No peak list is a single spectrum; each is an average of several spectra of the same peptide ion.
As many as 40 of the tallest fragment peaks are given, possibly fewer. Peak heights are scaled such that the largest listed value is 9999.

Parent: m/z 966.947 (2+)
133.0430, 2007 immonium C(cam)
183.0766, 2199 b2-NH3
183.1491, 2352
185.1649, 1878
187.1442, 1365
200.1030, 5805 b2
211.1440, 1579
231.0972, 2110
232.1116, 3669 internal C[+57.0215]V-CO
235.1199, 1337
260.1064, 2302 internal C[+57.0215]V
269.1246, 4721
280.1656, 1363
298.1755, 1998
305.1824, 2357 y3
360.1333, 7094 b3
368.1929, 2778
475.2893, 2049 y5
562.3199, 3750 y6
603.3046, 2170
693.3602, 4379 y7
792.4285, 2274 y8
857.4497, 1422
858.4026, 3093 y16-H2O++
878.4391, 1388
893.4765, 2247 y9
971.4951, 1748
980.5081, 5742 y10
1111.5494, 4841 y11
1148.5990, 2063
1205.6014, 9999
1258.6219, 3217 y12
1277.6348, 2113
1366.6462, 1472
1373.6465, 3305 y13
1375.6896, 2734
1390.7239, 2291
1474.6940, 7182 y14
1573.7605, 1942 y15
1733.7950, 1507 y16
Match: AQC[+57.0215]VTDFMSTVMSGLSAK - 0.99
PTMs: carbamidomethylation on C3
Chemical formula: C80H133N21O28S3
Calculated monoisotopic mass: 1931.8791 Da
Matched intensity: 59%
Backbone bonds with an ion: 13 of 17
Protein match: HTH-type transcriptional repressor BdcR (bdcR, P39334)
Location: 153-170
Organism: Escherichia coli
Residues whose order the peaks leave open: A1-Q2, G14-L15, S16-K18

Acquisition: The material is from Escherichia coli. Fragmentation used: HCD.